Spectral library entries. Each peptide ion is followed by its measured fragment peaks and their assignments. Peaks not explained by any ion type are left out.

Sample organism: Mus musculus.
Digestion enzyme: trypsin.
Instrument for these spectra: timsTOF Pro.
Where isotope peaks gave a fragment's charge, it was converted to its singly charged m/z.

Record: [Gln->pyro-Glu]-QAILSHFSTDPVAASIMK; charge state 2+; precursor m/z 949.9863
278.150=2 y2|391.236=2 y3|478.265=4 y4
549.300=3 y5|605.340=2 a6|615.323=2 b6-18
633.335=7 b6|780.403=5 b7|816.464=7 y8
867.426=3 b8|1083.512=3 b10|1180.561=3 b11
1266.642=2 y12|1279.628=2 b12|1350.672=4 b13
1403.696=7 y13|1490.724=9 y14|1898.966=100 prec
Match probability: 99%